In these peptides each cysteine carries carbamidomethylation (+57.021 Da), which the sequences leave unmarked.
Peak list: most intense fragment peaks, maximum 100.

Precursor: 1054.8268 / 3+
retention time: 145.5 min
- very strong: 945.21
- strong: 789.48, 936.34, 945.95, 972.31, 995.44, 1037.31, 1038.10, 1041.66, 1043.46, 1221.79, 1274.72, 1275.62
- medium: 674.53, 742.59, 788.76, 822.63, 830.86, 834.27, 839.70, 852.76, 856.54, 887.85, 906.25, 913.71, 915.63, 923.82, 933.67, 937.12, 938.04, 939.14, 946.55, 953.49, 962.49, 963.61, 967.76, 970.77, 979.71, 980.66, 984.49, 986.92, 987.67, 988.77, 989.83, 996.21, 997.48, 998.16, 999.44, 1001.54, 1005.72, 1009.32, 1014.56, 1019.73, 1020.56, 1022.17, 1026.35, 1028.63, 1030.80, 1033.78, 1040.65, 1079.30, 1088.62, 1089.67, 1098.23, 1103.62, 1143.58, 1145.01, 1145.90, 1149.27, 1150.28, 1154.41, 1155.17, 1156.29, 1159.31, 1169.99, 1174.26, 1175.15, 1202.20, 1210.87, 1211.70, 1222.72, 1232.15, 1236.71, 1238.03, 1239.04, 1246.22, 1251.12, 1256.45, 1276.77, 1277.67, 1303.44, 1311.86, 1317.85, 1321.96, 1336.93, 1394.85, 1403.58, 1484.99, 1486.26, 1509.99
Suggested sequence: MGAEAVLALMDATPNTPACVCSLDGNQTVR [0.90]
Modifications: only the fixed ones; Cleavages seen: 9 of 29
Assigned peaks: y6 (674.53); y7 (789.48); y15^2 (839.70); b9 (856.54); y17^2 (945.21); b10 (987.67); y20^2 (1088.62); y21^2 (1154.41); y22^2 (1210.87); y23^2 (1246.22); b13 (1274.72); b13 M+1 (1275.62); b27^2 (1394.85)

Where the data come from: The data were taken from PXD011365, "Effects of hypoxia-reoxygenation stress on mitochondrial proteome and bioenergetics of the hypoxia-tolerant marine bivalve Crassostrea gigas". Source organism: Magallana gigas. Proteins were digested with trypsin. Peptide fragmentation: CID. The fragment scans are low resolution (about ±0.5 m/z).